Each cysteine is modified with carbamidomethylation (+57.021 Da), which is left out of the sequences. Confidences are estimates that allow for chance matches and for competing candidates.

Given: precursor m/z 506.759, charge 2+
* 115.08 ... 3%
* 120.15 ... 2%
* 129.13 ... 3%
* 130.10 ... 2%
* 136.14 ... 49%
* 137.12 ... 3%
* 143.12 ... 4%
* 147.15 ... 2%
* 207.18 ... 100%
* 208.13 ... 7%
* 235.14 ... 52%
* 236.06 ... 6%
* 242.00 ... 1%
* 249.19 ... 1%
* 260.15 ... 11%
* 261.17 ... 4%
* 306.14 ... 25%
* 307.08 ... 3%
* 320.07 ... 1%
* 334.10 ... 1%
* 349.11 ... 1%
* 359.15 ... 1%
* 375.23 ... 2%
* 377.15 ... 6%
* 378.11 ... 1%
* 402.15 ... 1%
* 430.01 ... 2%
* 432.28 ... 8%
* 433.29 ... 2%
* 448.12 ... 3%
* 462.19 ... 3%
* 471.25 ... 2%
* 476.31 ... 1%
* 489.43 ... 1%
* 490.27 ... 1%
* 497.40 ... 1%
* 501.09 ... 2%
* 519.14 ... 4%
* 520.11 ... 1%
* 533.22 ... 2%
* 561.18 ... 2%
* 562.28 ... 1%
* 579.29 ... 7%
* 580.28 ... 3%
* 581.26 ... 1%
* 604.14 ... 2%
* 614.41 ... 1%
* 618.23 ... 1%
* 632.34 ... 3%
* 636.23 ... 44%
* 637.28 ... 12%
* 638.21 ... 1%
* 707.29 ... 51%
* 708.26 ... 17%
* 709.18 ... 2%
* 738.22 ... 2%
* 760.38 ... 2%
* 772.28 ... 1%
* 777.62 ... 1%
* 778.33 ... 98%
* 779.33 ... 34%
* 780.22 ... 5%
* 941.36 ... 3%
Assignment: AYAAGFGDLK, 0.99
Elemental formula: C47H69N11O14 | Explained intensity: 86% | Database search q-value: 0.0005 | Residues whose order the peaks leave open: L9-K10
Ion assignments: 129.13 [y1-H2O] | 136.14 [Imm-Y] | 207.18 [a2] | 235.14 [b2] | 260.15 [y2] | 306.14 [b3] | 375.23 [y3] | 377.15 [b4] | 378.11 [b4 iso1] | 432.28 [y4] | 433.29 [y4 iso1] | 462.19 [y9-H2O²⁺] | 471.25 [y9²⁺] | 561.18 [y5-H2O] | 579.29 [y5] | 580.28 [y5 iso1] | 636.23 [y6] | 637.28 [y6 iso1] | 707.29 [y7] | 708.26 [y7 iso1] | 778.33 [y8] | 779.33 [y8 iso1] | 941.36 [y9]

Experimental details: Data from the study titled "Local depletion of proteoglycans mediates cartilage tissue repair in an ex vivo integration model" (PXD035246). The sample was prepared from Sus scrofa domesticus. Recorded for this sample: material: articular cartilage explant; medium: SILAC DMEM with 10% dialyzed FBS, heavy arginine and lysine. The digestion used trypsin. Fragmentation: HCD; instrument: Orbitrap Fusion Lumos. Expect fragment mass errors of up to 0.5 m/z.